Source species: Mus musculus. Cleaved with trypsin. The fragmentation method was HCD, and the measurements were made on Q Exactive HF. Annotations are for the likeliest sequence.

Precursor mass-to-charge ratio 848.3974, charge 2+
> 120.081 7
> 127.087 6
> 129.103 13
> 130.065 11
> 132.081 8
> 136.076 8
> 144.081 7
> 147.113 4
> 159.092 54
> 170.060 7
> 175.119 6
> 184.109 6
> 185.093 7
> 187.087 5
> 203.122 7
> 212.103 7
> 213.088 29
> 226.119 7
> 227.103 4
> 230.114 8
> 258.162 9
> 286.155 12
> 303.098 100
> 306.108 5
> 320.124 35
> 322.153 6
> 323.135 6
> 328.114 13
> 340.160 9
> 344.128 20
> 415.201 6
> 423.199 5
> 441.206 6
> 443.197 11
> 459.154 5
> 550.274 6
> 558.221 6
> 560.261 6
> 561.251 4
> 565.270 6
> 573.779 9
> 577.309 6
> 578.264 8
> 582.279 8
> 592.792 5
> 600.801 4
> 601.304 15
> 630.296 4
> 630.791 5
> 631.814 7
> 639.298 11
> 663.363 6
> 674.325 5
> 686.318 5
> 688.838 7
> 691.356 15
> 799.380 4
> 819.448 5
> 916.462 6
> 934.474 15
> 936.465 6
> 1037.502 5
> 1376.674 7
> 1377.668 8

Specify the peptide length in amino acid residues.
Peptide length = 14 residues.

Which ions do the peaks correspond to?
159.092 Imm-W, 184.109 a2, 212.103 b2, 320.124 y2, 322.153 b3-H2O, 323.135 b3-NH3, 328.114 int. DPD, 340.160 b3, 344.128 int. PDM, 423.199 b4-H2O, 441.206 b4, 443.197 int. PDMV, 459.154 int. DPDM, 550.274 a5, 560.261 b5-H2O, 561.251 b5-NH3, 565.270 b10-NH3²⁺, 573.779 b10²⁺, 577.309 int. PQTHL, 578.264 b5, 630.296 b11-H2O²⁺, 630.791 b11-NH3²⁺, 639.298 b11²⁺, 674.325 b6-NH3, 688.838 b12²⁺, 691.356 b6, 819.448 b7, 916.462 b8-H2O, 934.474 b8, 1376.674 b12, 1377.668 b12 isotope

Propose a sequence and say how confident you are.
- NPQTHLKDPDMVWD (0.99)

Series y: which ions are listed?
y2.

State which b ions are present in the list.
b2, b3, b4, b5, b6, b7, b8, b10, b11 and b12.